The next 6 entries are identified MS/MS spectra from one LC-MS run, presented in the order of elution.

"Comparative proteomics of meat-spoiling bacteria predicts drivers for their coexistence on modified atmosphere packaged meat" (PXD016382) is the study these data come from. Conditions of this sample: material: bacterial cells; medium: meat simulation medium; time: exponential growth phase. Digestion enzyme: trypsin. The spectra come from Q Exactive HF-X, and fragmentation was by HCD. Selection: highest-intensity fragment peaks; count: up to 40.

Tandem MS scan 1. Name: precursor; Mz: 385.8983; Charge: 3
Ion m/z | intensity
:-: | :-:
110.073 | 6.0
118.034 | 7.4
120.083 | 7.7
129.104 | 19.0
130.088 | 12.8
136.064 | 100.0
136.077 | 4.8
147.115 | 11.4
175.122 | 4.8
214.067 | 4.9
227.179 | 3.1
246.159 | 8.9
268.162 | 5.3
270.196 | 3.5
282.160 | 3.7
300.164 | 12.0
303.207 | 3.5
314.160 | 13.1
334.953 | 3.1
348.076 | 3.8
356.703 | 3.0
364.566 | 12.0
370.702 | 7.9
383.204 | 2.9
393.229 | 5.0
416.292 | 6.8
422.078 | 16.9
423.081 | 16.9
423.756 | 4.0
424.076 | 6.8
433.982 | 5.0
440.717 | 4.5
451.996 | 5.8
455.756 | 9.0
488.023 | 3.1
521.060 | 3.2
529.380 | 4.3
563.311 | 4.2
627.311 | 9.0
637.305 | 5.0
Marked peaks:
147.115	y1
303.207	y3
416.292	y4
529.380	y5
627.311	b5
314.160	b5^2
370.702	b6^2
455.756	b8^2
129.104	y1-H2O
130.088	y1-NH3
120.083	b2-NH3^2
563.311	b5-CH4SO
364.566	precursor-CH4SO^3
110.073	immonium H
Match: RVM(+15.99)SHLLGVK
Confidence in the match: 0.99
Modifications: oxidation on M3; Monoisotopic mass: 1154.6594 Da; Mass error: +11.8 ppm; Explained intensity: 34%; From protein: Phosphoenolpyruvate-protein phosphotransferase (ptsP, A0AAW9K5H8)

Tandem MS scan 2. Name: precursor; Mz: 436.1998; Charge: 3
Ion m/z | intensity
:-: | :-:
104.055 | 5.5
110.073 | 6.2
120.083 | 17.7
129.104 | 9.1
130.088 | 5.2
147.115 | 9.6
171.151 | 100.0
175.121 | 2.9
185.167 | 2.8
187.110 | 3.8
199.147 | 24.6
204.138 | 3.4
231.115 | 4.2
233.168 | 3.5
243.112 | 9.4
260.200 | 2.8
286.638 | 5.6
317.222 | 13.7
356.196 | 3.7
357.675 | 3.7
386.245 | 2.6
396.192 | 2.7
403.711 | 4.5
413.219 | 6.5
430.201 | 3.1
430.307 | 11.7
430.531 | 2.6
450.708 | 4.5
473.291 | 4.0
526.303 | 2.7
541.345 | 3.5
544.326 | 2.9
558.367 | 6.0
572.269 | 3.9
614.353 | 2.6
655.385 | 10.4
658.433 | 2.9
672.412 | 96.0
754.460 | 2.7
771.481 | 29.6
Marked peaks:
175.121	y1
572.269	y4
286.638	y4^2
357.675	y6^2
450.708	y8^2
104.055	immonium M
110.073	immonium H
120.083	immonium F
Match: QFMADAAHEMR
Confidence in the match: 0.90
Modifications: none; Monoisotopic mass: 1305.5594 Da; Mass error: +13.9 ppm; Explained intensity: 11%
Probable co-eluting peptide: VVNQLGLK, charge 2, m/z 435.78; its peaks: y1 147.115, b2 199.147, y2 260.200, y3 317.222, y4 430.307, y5 558.367, y6 672.412, y7 771.481

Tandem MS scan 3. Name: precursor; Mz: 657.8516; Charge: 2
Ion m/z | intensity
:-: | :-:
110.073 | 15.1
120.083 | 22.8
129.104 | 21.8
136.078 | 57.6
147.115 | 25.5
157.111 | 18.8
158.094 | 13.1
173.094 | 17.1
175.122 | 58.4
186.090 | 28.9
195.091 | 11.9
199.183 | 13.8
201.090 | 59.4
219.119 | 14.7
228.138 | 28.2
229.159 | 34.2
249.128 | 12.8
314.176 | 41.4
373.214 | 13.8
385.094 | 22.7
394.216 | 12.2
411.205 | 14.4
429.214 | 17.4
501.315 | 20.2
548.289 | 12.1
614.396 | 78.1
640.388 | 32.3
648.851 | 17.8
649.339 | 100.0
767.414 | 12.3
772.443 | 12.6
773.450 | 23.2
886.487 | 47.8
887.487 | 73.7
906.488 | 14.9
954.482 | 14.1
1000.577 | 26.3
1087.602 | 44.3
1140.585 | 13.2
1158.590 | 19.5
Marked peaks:
175.122	y1
767.414	y7
1158.590	y10
548.289	b4
906.488	b8
1140.585	b10
157.111	y1-H2O
158.094	y1-NH3
648.851	precursor-H2O^2
649.339	precursor-NH3^2
136.078	immonium Y
Match: RYVESLSAYAR
Confidence in the match: 0.90
Modifications: none; Monoisotopic mass: 1313.6728 Da; Mass error: +12.0 ppm; Explained intensity: 30%

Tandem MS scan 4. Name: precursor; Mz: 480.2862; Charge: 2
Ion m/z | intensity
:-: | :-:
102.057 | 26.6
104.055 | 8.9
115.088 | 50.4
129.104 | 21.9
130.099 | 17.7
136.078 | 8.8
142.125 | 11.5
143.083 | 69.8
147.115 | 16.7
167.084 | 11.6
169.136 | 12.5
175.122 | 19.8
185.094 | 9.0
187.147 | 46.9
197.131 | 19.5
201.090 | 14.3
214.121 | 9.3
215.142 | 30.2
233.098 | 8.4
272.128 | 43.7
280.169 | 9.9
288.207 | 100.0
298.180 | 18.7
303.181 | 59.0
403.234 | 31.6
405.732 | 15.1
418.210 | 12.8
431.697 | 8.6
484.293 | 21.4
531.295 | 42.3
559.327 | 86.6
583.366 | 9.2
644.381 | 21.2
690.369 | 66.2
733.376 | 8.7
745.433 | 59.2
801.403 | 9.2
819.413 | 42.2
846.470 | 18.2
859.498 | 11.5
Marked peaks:
175.122	y1
303.181	y2
418.210	y3
531.295	y4
644.381	y5
745.433	y6
215.142	b2
197.131	b2-H2O
298.180	b3-H2O
187.147	a2
Match: LTTIIDQR
Confidence in the match: 0.99
Modifications: none; Monoisotopic mass: 958.5447 Da; Mass error: +13.6 ppm; Explained intensity: 30%; From protein: NlpC/P60 family protein (RAK27_11620, A0AAW9K0P7)

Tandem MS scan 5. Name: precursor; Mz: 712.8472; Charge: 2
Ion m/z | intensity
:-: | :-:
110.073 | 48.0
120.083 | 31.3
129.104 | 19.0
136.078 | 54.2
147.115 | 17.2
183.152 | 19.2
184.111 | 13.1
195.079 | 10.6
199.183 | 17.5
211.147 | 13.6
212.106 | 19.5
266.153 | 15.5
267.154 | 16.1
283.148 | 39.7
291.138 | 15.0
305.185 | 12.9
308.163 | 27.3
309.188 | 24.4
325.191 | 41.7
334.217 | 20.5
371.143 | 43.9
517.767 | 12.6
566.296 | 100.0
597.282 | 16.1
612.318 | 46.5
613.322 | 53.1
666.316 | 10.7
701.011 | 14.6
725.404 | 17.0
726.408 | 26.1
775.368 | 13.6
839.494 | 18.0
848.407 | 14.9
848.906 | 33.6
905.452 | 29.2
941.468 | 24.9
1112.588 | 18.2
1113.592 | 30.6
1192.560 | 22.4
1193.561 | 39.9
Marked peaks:
147.115	y1
941.468	y8
371.143	b3
120.083	immonium F
Match: (-17.03)-QMQLSDFTTDKK
Confidence in the match: 0.90
Modifications: cyclisation to pyroglutamate on the N-terminus; Monoisotopic mass: 1423.6653 Da; Mass error: +10.2 ppm; Explained intensity: 11%; From protein: Class I SAM-dependent RNA methyltransferase (RAK27_17705, A0AAW9JYW0)

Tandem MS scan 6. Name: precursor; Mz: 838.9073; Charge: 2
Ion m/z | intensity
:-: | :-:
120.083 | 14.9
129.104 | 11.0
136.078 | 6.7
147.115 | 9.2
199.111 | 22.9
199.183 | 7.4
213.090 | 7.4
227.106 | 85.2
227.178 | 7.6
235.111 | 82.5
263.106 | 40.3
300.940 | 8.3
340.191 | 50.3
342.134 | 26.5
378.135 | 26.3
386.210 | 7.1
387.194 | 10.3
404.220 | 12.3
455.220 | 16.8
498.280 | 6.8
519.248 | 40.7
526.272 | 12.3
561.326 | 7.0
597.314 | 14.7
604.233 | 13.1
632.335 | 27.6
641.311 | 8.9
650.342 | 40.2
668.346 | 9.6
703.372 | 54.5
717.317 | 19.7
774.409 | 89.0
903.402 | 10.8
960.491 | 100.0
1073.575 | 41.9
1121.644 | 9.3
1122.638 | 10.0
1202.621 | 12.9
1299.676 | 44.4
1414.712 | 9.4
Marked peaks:
147.115	y1
404.220	y3
519.248	y4
632.335	y5
703.372	y6
774.409	y7
960.491	y8
1073.575	y9
1202.621	y10
1299.676	y11
650.342	y11^2
1414.712	y12
263.106	b2
378.135	b3
604.233	b5
717.317	b6
903.402	b7
129.104	y1-H2O
386.210	y3-H2O
387.194	y3-NH3
235.111	a2
199.111	internal PE-CO
213.090	internal DP
227.106	internal PE
340.191	internal PEL
342.134	internal DPE
455.220	internal DPEL
526.272	internal PELW
597.314	internal PELWA
668.346	internal PELWAA
120.083	immonium F
Match: DFDPELWAAIDQEK
Confidence in the match: 0.99
Modifications: none; Monoisotopic mass: 1675.7730 Da; Mass error: +16.1 ppm; Explained intensity: 93%; From protein: Serine hydroxymethyltransferase (glyA, A0AAW9JP78)